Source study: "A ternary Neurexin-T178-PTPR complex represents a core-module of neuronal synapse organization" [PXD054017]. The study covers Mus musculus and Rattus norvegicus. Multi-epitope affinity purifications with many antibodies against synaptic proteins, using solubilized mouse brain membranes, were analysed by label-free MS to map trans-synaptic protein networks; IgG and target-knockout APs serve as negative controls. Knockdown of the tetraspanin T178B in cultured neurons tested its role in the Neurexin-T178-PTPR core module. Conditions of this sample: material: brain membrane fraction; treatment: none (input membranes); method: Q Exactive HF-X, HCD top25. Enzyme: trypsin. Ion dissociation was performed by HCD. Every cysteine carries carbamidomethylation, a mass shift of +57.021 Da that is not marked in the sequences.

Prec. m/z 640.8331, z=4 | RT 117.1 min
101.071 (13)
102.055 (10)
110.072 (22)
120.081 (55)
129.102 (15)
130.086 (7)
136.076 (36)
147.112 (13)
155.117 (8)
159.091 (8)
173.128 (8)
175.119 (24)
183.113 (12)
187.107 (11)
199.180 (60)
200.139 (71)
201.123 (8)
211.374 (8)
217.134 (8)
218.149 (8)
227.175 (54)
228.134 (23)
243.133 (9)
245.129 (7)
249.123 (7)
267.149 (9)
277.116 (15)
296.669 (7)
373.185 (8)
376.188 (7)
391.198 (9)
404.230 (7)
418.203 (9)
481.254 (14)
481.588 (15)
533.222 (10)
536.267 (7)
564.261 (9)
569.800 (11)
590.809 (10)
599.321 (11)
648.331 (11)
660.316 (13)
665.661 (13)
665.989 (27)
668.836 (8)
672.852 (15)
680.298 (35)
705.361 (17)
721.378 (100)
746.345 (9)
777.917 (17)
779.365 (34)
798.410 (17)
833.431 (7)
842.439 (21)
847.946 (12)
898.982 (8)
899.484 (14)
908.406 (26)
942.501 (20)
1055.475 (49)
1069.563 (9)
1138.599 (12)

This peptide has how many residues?
22 amino acid residues.

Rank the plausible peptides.
NLYGTQSLELPFQGAHRLMWAK
Conf.: near certain
Also possible: nothing close

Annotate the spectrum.
Imm-Q 101.071; Imm-E 102.055; Imm-H 110.072; Imm-F 120.081; y1-H2O 129.102; y1-NH3 130.086; Imm-Y 136.076; y1 147.112; Imm-W 159.091; a2 200.139; y2-NH3 201.123; int(PF-CO) 217.134; y2 218.149; b2 228.134; int(LE) 243.133; int(PF) 245.129; b3-H2O 373.185; b3 391.198; y3 404.230; y12+++ 481.254; y12+++ M+1 481.588; y10-NH3++ 590.809; y10++ 599.321; y11++ 672.852; y12++ 721.378; b7-H2O 746.345; y13++ 777.917; y14-H2O++ 833.431; y14++ 842.439; y15++ 898.982; y15++ M+1 899.484; y16++ 942.501; y9 1069.563
Probably co-isolated: ILFEVFDENR (2+, m/z 641.33): y1 175.119; b2 227.175; y3 418.203; y4 533.222; y5 680.298; y6 779.365; y7 908.406; y8 1055.475